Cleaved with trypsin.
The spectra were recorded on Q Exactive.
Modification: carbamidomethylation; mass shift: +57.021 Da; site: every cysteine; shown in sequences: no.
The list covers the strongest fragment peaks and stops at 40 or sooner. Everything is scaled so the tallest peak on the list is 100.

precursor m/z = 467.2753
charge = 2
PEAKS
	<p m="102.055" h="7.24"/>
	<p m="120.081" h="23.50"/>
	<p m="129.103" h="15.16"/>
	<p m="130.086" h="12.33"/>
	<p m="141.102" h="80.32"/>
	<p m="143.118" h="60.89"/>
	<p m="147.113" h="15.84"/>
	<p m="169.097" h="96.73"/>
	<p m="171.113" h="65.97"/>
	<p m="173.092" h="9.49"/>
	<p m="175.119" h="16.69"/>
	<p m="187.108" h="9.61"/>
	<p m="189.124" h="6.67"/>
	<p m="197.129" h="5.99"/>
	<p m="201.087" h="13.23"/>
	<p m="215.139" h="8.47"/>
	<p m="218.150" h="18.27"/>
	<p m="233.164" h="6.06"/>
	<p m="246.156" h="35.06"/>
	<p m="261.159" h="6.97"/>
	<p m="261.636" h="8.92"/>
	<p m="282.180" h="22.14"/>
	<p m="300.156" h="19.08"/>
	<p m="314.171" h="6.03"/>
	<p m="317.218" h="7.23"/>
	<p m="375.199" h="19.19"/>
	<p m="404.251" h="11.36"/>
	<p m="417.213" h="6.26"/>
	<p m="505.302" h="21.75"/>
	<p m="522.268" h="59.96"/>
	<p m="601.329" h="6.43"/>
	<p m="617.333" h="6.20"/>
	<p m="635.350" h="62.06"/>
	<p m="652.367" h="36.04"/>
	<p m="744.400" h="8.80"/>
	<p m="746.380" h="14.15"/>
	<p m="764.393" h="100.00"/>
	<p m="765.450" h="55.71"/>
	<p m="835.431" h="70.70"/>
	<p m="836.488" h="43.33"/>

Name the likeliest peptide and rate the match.
PALFTSVAK - 0.99

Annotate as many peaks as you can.
  169.097 b2
  141.102 a2
  171.113 internal VA
  143.118 internal VA-CO
  765.450 y7
  836.488 y8
  652.367 y6
  120.081 imm. F
  282.180 b3
  505.302 y5
  218.150 y2
  147.113 y1
  129.103 y1-H2O
  130.086 y1-NH3
  404.251 y4
  187.108 internal SV
  317.218 y3
  261.159 internal LF
  617.333 b6
  233.164 internal LF-CO